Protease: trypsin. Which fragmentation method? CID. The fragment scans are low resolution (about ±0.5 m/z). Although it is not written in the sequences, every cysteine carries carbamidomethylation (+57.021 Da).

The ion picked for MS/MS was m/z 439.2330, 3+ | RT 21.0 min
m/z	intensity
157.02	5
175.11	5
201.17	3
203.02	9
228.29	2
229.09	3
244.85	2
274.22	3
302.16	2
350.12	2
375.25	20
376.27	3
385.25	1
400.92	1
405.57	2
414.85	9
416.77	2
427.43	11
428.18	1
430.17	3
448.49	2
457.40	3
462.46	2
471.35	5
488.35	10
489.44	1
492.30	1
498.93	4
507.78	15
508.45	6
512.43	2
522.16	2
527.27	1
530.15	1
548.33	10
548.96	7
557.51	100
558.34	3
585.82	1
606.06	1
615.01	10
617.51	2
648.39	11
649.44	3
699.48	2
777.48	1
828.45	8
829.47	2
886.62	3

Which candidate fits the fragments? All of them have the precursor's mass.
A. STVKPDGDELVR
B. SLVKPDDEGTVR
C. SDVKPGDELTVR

C, which is SDVKPGDELTVR.

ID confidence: 99%
What each peak is:
y10++ 557.51
y3 375.25
y9++ 507.78
y11++ 615.01
y10-H2O++ 548.33
y4 488.35
b2 203.02
b8++ 414.85
b8 828.45
y9-H2O++ 498.93
b4 430.17
y8 886.62
y2 274.22
y3 13C 376.27
b3 302.16
y5 617.51
b8 13C 829.47
y4++ 244.85
b5 527.27
y4 13C 489.44